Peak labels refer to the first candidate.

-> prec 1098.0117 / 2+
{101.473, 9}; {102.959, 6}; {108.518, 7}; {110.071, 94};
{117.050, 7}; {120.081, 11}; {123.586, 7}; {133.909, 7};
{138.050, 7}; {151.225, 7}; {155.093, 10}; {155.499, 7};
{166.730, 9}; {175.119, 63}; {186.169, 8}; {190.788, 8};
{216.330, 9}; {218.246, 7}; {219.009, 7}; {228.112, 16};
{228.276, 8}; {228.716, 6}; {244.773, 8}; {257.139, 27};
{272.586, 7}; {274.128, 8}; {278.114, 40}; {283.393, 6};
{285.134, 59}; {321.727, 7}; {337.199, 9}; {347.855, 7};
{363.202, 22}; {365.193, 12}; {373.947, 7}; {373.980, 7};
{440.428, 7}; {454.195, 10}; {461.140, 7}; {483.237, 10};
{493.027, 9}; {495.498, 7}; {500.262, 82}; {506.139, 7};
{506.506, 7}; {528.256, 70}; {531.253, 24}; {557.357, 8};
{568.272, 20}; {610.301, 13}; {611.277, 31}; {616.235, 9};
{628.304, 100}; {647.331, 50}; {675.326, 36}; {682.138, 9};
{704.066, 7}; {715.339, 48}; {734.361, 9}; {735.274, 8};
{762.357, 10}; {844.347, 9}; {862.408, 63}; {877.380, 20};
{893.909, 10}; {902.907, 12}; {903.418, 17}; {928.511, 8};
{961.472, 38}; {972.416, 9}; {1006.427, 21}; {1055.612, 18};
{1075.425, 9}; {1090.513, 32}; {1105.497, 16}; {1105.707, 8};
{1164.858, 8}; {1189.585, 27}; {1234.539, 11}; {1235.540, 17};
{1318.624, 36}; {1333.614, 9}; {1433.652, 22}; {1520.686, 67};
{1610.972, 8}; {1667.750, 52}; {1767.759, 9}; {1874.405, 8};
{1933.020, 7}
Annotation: 175.119 -> y1, 531.253 -> y5, 628.304 -> y6, 715.339 -> y7, 862.408 -> y8, 961.472 -> y9, 1090.513 -> y10, 1189.585 -> y11, 1318.624 -> y12, 1433.652 -> y13, 1520.686 -> y14, 1667.750 -> y15, 902.907 -> y16 2+, 278.114 -> b3, 528.256 -> b5, 675.326 -> b6, 762.357 -> b7, 877.380 -> b8, 1006.427 -> b9, 1105.497 -> b10, 1234.539 -> b11, 1333.614 -> b12, 611.277 -> y6-NH3, 893.909 -> y16-H2O 2+, 500.262 -> a5, 647.331 -> a6, 734.361 -> a7, 257.139 -> int(HF-CO), 285.134 -> int(HF), 365.193 -> int(GGLH), 454.195 -> int(PPGSD), 110.071 -> imm H, 120.081 -> imm F
Likeliest peptide: YGGLHFSDQ(+0.98)VEVFSPPGSDR
Match confidence: 0.99
Close rivals: nothing close
Mods: deamidation on Q9
Precursor error: +5.5 ppm
Cleavages seen: 14 of 19
Protein: Collagen alpha-2(VI) chain (COL6A2, P12110)
Precursor neutral mass: 2194.009 Da

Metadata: Species of origin: Homo sapiens. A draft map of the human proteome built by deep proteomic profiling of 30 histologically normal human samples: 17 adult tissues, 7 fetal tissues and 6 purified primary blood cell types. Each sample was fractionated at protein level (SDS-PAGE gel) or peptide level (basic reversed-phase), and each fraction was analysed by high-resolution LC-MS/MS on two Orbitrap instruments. Sample details: clinical group: histologically normal; time: adult; material: lung; extract: basic reversed-phase peptide fractionation; method: basic reversed-phase fractionation, LTQ Orbitrap Velos; fraction: 11. The digesting enzyme was trypsin. Fragmentation: HCD.